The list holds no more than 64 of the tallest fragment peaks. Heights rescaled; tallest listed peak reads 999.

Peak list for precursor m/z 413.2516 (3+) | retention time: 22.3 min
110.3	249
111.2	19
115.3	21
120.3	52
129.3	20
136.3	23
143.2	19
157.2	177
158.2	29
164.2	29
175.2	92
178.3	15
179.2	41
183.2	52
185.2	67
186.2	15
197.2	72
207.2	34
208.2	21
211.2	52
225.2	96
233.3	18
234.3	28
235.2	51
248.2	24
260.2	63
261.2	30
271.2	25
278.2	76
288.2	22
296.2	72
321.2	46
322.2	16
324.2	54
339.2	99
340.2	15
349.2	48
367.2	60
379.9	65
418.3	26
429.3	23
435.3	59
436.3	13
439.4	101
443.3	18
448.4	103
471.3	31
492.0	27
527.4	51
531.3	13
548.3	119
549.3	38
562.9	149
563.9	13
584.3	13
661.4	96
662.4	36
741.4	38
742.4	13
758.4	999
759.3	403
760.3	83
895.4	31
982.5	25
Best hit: LAASHPLLFLR
Conf.: 99%
Molecular formula: C59H96N16O13
Precursor mass error: -1.1 ppm
Protein match: Integrator complex subunit 1 (IntS1, Q9W1C5)
Position in protein: 1691-1701
Observed mass: 1236.733 Da
Order not shown by the fragments: none
Marked peaks: y6 758.4, y6 M+1 759.3, imm(H) 110.3, a2 or y1-H2O 157.2, y10++ 562.9, y4 548.3, y7++ 448.4, y5 661.4, y1 175.2, b2 185.2, y6++ 379.9, y3 435.3, imm(F) 120.3, y9++ 527.4, y4 M+1 549.3, y5 M+1 662.4, y7 895.4, y8++ 492.0, y3-NH3 418.3, y2-NH3 271.2, y8 982.5, y2 288.2, y3 M+1 436.3

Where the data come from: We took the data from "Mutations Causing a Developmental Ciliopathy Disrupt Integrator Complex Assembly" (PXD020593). Species listed for the study: Drosophila melanogaster and Homo sapiens. Experimental condition: strain: S2. The protease used was trypsin. These spectra were measured on Orbitrap Fusion. Fragments were measured at unit resolution, so match them within 0.5 m/z.